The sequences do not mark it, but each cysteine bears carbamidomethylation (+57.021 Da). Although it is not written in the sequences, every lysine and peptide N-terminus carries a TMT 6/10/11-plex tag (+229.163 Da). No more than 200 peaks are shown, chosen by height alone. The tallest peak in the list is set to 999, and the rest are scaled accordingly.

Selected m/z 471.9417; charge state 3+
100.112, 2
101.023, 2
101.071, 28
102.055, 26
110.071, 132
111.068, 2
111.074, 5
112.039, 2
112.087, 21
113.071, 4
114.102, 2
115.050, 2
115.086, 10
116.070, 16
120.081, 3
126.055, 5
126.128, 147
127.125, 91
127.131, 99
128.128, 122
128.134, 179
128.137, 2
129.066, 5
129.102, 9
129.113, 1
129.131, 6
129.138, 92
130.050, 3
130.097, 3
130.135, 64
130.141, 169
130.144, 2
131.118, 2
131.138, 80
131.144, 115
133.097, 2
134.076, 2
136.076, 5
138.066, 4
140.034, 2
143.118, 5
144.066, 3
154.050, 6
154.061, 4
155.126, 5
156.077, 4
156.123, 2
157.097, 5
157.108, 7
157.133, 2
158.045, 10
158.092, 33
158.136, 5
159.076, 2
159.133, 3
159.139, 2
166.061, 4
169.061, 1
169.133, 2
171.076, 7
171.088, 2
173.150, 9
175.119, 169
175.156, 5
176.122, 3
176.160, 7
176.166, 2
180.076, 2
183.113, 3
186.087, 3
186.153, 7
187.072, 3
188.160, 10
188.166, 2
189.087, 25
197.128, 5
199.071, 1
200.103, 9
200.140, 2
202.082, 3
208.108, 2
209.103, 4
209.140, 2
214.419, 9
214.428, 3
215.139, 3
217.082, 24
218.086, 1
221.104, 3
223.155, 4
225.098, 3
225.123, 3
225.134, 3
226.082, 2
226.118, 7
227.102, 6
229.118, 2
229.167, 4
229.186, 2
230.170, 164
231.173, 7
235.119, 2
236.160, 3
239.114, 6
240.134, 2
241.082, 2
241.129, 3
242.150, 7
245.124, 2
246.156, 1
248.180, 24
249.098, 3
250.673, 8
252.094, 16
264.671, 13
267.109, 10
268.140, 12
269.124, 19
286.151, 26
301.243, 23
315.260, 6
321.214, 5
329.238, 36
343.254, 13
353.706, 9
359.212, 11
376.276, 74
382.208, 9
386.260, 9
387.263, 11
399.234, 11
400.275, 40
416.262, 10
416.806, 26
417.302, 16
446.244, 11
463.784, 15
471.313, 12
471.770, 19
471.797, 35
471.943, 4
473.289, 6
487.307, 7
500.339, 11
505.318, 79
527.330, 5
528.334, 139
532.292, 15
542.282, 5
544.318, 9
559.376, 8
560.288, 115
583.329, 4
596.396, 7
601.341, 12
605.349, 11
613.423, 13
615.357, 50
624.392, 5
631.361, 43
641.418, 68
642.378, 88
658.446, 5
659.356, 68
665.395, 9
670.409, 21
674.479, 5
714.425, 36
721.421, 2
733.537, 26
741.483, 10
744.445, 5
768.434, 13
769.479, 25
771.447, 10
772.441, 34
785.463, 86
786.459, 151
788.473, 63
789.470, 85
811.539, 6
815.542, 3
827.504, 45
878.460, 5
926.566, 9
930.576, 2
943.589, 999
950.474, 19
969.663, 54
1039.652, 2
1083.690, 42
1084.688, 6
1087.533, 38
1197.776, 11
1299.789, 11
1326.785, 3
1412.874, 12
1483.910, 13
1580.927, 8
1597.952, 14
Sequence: ESNVLHEK 0.99
Mods: only the fixed ones | Chemical formula: C56[13C]8H106N14[15N]2O19 | Theoretical neutral mass: 1412.8029 Da | Mass error: +0.2 ppm | Matched intensity: 39% | Bond coverage: 7 of 7 | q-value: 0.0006 | Protein's organism: Homo sapiens
Ions assigned:
  376.276 y1
  505.318 y2
  642.378 y3
  359.212 b1
  446.244 b2
  560.288 b3
  659.356 b4
  772.441 b5
  487.307 y2-18
  542.282 b3-18
  532.292 a3
  631.361 a4
  744.445 a5
  471.943 precursor(3+)
  102.055 imm. E
  110.071 imm. H
  230.170 tag ion
  126.128 reporter
  127.125 reporter
  127.131 reporter
  128.128 reporter
  128.134 reporter
  128.137 reporter
  129.131 reporter
  129.138 reporter
  130.135 reporter
  130.141 reporter
  130.144 reporter
  131.138 reporter
  131.144 reporter
  111.074 imm. H M+1
  231.173 tag ion M+1

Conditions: The sample was sourced from Homo sapiens. Sample details: material: esophageal biopsy; multiplexed: Barrett's esophagus, paired adjacent normal and non-Barrett's control biopsies. The enzyme used for digestion was trypsin. Data acquired on Q Exactive HF-X. The peak lists were processed by MaxQuant, which moves fragments of known charge to their 1+ m/z.